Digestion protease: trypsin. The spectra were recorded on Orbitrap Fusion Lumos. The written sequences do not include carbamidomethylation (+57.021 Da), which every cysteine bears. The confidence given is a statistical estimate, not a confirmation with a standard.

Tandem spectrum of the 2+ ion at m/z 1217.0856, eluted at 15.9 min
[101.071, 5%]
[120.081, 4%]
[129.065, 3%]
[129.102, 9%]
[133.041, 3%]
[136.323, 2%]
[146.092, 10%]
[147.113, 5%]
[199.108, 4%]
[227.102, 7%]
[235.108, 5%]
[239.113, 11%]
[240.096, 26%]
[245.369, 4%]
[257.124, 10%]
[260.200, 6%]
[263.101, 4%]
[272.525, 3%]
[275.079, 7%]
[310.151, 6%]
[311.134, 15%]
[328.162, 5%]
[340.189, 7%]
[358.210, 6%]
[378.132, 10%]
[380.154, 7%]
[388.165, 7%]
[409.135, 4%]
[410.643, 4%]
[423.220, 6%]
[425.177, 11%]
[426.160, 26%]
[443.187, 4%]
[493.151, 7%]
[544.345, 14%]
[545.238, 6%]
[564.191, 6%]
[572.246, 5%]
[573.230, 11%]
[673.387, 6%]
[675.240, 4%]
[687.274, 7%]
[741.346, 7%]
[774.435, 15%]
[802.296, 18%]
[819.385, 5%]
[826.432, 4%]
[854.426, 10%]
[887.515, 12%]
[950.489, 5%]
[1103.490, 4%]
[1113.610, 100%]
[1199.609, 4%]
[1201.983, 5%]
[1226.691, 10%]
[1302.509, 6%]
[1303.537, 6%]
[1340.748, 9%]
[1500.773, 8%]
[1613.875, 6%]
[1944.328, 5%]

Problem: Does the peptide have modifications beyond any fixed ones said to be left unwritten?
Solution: Modifications to report: none.

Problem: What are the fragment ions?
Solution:
1113.61 → y10
240.10 → b2-NH3
426.16 → b4-NH3
802.30 → b7-H2O
774.44 → y7
311.13 → b3-NH3
544.35 → y5
887.52 → y8
239.11 → b2-H2O
425.18 → b4-H2O
573.23 → b5-NH3
1226.69 → y11
257.12 → b2
378.13 → internal DFD
129.10 → y1-H2O
1340.75 → y12
1500.77 → y13
687.27 → b6-H2O
275.08 → internal CN
227.10 → internal PE
340.19 → internal LPE
388.17 → internal LCN
673.39 → y6
1303.54 → b11-NH3
310.15 → b3-H2O
260.20 → y2
1613.88 → y14
235.11 → internal DF-CO
147.11 → y1
328.16 → b3
101.07 → a1
572.25 → b5-H2O
263.10 → internal DF
120.08 → imm(F)
443.19 → b4
199.11 → internal PE-CO
133.04 → imm(C(cam))

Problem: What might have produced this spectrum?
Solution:
1. QQADFDDLCNLPELTEGNLLK	0.99

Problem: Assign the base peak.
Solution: The peak at m/z 1113.610 comes from y10, that is, the last 10 residues (PELTEGNLLK), charge 1+.

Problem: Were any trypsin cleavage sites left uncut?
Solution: None.

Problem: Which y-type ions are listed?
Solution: y1, y2, y5, y6, y7, y8, y10, y11, y12, y13 and y14.

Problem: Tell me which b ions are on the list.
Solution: b2, b3 and b4.